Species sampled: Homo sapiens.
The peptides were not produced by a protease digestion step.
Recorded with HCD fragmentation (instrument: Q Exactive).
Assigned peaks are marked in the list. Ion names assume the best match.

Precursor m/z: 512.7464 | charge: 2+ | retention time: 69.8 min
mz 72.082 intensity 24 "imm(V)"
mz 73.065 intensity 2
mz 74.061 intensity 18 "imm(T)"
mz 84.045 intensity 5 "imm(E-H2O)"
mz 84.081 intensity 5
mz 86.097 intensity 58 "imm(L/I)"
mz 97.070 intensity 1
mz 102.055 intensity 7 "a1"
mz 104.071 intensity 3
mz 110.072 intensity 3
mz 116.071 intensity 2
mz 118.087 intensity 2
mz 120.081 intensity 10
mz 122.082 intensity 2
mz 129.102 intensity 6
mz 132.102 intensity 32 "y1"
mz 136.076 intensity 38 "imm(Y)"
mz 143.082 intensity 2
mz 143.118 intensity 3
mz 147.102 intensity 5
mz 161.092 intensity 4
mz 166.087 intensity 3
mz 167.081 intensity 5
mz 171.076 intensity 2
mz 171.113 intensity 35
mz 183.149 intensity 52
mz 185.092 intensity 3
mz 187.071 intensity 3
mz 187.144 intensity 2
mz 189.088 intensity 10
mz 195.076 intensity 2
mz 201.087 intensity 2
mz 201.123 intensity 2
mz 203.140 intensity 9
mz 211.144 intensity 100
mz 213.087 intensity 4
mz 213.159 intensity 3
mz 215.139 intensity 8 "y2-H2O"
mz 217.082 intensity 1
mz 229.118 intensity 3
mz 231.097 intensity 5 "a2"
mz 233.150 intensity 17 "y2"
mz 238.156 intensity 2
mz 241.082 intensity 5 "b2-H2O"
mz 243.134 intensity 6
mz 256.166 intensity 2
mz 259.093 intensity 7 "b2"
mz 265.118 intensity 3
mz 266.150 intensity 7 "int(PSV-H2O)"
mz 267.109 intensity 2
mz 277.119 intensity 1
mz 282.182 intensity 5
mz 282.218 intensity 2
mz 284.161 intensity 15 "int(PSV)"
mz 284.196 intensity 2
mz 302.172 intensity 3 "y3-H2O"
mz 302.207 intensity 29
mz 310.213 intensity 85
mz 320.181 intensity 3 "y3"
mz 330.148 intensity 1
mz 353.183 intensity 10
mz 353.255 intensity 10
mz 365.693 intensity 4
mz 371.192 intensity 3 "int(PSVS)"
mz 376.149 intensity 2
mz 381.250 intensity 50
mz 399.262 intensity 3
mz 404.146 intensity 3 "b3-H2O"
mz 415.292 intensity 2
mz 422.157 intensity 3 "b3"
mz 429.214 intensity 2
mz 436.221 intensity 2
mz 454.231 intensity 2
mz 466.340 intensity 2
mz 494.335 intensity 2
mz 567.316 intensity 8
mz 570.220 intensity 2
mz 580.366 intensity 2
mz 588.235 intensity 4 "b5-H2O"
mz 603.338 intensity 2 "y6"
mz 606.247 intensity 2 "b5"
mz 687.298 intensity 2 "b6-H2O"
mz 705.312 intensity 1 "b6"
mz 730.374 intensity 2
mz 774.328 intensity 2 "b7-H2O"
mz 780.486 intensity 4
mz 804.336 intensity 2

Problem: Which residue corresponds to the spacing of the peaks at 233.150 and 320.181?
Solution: For a gap of 87.031, the match is serine (S), with residue mass 87.032.

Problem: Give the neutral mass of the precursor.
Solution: Neutral mass = 2 × (m/z − 1.00728) = 1023.478 Da.

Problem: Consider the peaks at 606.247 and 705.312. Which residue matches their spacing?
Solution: Subtraction gives 99.065, which matches the residue mass of valine (V) (99.068).

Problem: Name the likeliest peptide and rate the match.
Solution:
1. EEYPSVSTL 99%

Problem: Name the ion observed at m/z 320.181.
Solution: The ion observed at m/z 320.181 is y3. It represents the last 3 residues (STL), charge 1+.

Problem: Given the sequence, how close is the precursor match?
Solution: Theory gives m/z 512.7453; the error is then +2.1 ppm.

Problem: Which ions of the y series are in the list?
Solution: y1, y2, y3 and y6.

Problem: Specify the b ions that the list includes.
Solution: b2, b3, b5 and b6.